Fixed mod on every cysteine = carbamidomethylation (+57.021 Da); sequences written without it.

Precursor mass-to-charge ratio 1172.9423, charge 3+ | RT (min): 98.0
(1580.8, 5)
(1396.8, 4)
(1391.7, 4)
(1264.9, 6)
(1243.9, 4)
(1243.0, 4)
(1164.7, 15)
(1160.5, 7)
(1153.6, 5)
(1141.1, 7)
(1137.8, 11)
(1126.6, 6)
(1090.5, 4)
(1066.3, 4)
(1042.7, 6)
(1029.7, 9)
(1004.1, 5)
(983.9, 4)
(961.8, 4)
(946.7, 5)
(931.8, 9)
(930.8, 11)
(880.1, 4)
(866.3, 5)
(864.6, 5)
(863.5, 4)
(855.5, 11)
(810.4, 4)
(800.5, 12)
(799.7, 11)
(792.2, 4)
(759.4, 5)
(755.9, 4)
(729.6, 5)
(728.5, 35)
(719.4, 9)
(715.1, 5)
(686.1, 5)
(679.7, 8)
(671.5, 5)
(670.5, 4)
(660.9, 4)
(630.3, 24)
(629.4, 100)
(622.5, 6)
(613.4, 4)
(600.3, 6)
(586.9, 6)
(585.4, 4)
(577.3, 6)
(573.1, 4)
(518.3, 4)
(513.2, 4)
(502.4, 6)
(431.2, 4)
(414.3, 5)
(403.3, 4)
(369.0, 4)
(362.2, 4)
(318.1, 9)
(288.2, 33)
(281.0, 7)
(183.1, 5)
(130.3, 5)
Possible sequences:
1. ALAQESASKGVTVNVVAPGYIATEMVMAVPEDIR (very likely)
Chemical formula: C153H254N40O50S2 | Error: +1.3 ppm | Residues whose order the peaks leave open: A1-S6, S8-V11, T12-V13, N14-A17, P18-E24, P30-E31, I33-R34
Peak identities:
629.4: y_5
728.5: y_6
288.2: y_2
630.3: y_5 isotope
930.8: y_8
799.7: y_7
1029.7: y_9
719.4: b_15-H2O²⁺
1160.5: y_10
1126.6: b_12-NH3
600.3: b_6
1042.7: b_11
729.6: y_6 isotope
946.7: y_17²⁺
671.5: b_7
403.3: y_3
1243.0: b_13
1243.9: b_13 isotope

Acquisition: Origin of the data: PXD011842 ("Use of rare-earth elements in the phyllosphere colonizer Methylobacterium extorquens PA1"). Source organism: Methylorubrum extorquens PA1. The digest was prepared with trypsin. How were the spectra acquired? On Orbitrap Fusion, using HCD. Fragment m/z values are accurate only to about 0.5.